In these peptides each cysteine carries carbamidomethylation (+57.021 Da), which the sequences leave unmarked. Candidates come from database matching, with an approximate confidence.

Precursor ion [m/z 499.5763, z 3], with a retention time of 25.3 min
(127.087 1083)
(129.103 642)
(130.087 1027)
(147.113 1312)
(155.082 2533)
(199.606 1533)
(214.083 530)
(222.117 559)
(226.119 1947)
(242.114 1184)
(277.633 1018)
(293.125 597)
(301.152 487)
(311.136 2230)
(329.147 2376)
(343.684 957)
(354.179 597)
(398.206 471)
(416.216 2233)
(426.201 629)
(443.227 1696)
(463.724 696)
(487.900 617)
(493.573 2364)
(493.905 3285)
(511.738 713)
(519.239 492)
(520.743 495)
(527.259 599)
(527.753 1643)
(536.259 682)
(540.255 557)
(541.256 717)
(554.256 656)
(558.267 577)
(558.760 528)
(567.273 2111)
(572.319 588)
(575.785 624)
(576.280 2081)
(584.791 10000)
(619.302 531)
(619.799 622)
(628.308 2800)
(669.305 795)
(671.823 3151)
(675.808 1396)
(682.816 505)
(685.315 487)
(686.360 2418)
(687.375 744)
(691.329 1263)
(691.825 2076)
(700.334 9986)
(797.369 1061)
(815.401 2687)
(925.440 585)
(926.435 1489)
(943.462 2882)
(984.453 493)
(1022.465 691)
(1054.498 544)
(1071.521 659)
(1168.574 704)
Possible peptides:
#1 PGSSPQQENRPGDK [99%]
PTMs: none
Chemical formula: C60H97N21O24
Theoretical neutral mass: 1495.7015 Da
Mass error: +3.7 ppm
Explained intensity: 83%
Backbone bonds with an ion: 11 of 13
Source protein: Prickle-like protein 4 (PRICKLE4, Q2TBC4)
Protein positions: 263-276
Neutral mass: 1495.707 Da
Residues the ladder does not order: P11-D13
Annotation: {"y(1)": 147.113, "y(4)": 416.216, "y(5)": 572.319, "y(6)": 686.360, "y(6)^2": 343.684, "y(7)": 815.401, "y(8)": 943.462, "y(9)": 1071.521, "y(9)^2": 536.259, "y(10)": 1168.574, "y(10)^2": 584.791, "y(11)^2": 628.308, "y(12)^2": 671.823, "y(13)^2": 700.334, "b(2)": 155.082, "b(3)": 242.114, "b(4)": 329.147, "b(5)": 426.201, "b(6)": 554.256, "b(10)^2": 541.256, "b(13)^2": 675.808, "y(1)-H2O": 129.103, "y(1)-NH3": 130.087, "y(3)-H2O": 301.152, "y(4)-H2O": 398.206, "y(4)-H2O^2": 199.606, "y(8)-NH3": 926.435, "y(8)-NH3^2": 463.724, "y(9)-NH3": 1054.498, "y(9)-H2O^2": 527.259, "y(9)-NH3^2": 527.753, "y(10)-H2O^2": 575.785, "y(10)-NH3^2": 576.280, "y(11)-H2O^2": 619.302, "y(11)-NH3^2": 619.799, "y(13)-H2O^2": 691.329, "y(13)-NH3^2": 691.825, "b(4)-H2O": 311.136, "a(2)": 127.087, "precursor-H2O^3": 493.573, "precursor-NH3^3": 493.905, "internal PQ": 226.119, "internal PQQ": 354.179}

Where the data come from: The sample was prepared from Homo sapiens. The method of fragmentation was HCD.